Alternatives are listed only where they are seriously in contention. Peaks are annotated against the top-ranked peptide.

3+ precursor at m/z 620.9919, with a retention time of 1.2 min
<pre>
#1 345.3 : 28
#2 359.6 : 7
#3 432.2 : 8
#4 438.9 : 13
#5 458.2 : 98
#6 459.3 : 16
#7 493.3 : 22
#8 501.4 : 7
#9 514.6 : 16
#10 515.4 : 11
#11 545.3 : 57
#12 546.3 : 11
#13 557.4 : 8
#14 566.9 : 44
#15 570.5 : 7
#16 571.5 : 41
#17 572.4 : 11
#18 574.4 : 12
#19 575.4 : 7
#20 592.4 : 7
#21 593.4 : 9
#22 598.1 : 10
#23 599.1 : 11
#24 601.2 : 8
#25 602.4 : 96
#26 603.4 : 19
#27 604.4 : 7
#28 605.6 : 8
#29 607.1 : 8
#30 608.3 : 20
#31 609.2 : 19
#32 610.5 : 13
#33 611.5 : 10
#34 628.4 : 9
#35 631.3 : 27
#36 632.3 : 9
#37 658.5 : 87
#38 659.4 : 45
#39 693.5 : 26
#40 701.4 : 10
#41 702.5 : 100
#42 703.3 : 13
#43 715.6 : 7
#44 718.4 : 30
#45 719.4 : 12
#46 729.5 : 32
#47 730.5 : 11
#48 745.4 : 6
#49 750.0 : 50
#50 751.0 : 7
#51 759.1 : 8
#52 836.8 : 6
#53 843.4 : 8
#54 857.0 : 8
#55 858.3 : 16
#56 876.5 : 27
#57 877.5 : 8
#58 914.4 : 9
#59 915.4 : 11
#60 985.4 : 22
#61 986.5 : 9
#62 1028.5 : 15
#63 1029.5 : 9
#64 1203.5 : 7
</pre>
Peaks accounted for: 345.3: y3; 458.2: y4; 545.3: y5; 658.5: y6; 729.5: y7; 876.5: y8; 438.9: y8(2+); 715.6: y14(2+); 432.2: b4; 628.4: b6; 843.4: b8; 914.4: b9; 985.4: b10; 493.3: b10(2+); 566.9: b11(2+); 1203.5: b12; 602.4: b12(2+); 702.5: b14(2+); 759.1: b15(2+); 858.3: b17(2+); 593.4: b12-H2O(2+); 693.5: b14-H2O(2+); 750.0: b15-H2O(2+); 459.3: y4+i; 546.3: y5+i; 659.4: y6+i; 730.5: y7+i; 877.5: y8+i; 986.5: b10+i
Call: TSQDPVSQAAFALSLPTK
How sure: secure, 99%
Modifications: none | Chemical formula: C82H133N21O28 | Calculated monoisotopic mass: 1859.9629 Da | Precursor mass error: -4.8 ppm | Bonds covered: 11 of 17 | Measured neutral mass: 1859.954 Da

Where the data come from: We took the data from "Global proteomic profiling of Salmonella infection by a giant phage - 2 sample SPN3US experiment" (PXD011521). Proteins were digested with trypsin. MS used: LTQ Orbitrap Velos. Expect fragment mass errors of up to 0.5 m/z.